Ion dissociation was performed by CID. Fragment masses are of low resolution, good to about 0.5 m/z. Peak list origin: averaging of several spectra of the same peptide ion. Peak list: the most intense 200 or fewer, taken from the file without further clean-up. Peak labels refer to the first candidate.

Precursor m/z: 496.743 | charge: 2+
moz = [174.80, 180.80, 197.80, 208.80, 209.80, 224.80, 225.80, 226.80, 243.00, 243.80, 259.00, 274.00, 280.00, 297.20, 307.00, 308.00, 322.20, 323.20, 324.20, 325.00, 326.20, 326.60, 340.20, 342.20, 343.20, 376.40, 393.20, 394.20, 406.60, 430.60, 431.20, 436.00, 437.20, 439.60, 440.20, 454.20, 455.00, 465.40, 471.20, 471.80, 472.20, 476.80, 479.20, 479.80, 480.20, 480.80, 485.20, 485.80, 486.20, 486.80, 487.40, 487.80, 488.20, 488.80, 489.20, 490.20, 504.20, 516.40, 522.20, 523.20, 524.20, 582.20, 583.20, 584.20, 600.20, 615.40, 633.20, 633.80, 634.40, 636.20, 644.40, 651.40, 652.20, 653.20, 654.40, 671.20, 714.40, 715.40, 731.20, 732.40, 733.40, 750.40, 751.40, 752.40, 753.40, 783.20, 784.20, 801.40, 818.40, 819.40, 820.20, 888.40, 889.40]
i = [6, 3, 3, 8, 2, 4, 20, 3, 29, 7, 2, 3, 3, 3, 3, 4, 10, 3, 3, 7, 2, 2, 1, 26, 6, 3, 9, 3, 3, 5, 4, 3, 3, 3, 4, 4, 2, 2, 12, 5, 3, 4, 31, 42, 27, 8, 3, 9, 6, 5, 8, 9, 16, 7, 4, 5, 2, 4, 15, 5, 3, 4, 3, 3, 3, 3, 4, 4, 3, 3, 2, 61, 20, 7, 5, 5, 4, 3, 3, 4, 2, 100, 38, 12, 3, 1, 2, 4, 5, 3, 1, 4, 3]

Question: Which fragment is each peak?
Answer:
- 322.20: y2 +FR
- 393.20: y3 +A
- 522.20: y4 +E
- 651.40: y5 +E
- 750.40: y6 +V
- 243.00: b2 +NQ
- 342.20: b3 +V
- 471.20: b4 +E
- 600.20: b5 +E
- 671.20: b6 +A
- 818.40: b7 +F
- 732.40: y6-H2O
- 324.20: b3-H2O
- 454.20: b4-NH3
- 582.20: b5-H2O
- 801.40: b7-NH3
- 487.80: parent-H2O^2
- 394.20: y3 13C
- 523.20: y4 13C
- 751.40: y6 13C
- 819.40: b7 13C

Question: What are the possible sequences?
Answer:
* NQVEEAFR | 0.99

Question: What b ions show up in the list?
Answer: b2, b3, b4, b5, b6 and b7.

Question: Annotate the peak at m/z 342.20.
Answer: That peak, m/z 342.20, is b3: the first 3 residues (NQV), charge 1+.

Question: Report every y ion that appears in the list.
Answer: y2, y3, y4, y5 and y6.